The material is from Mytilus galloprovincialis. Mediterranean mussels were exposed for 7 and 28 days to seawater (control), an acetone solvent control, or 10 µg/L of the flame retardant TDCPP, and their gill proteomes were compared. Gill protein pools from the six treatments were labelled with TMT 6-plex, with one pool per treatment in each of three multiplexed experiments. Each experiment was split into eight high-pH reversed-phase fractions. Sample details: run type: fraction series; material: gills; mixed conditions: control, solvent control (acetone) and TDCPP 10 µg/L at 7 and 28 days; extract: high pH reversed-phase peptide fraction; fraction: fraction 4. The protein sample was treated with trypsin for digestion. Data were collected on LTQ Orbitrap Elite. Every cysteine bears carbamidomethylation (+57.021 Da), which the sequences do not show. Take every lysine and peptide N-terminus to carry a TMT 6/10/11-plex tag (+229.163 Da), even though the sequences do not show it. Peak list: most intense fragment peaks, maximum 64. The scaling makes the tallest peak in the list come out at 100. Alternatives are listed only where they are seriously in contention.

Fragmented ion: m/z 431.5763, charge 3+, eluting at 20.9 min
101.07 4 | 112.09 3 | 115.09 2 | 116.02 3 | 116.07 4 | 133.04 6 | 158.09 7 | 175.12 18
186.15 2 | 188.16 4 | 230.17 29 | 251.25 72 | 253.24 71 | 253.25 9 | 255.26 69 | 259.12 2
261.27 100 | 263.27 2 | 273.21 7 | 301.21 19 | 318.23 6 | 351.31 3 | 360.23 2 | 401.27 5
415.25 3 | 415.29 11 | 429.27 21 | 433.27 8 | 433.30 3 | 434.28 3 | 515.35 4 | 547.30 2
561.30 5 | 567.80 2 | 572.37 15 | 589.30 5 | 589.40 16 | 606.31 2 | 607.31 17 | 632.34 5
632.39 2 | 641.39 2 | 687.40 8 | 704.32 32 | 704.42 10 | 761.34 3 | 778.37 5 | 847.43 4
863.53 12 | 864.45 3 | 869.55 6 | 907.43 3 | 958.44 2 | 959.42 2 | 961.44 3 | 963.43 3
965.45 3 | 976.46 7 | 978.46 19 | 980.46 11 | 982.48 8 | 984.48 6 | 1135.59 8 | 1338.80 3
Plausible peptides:
1. AQCN(deam)GKR 99%
Backbone bonds with an ion: 6 of 6
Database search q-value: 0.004
Neutral mass: 1291.707 Da
Stretches of unproven order: none
Annotation:
- immonium Q, 101.07
- immonium R-NH3, 112.09
- immonium C(cam), 133.04
- y1-NH3, 158.09
- y1, 175.12
- tag ion, 230.17
- a1, 273.21
- b1, 301.21
- a2, 401.27
- b2, 429.27
- y2-NH3, 515.35
- a3, 561.30
- y3-NH3, 572.37
- b3, 589.30
- y3, 589.40
- y4-NH3, 687.40
- b4, 704.32
- y4, 704.42
- b5, 761.34
- y5-NH3, 847.43
- y5, 864.45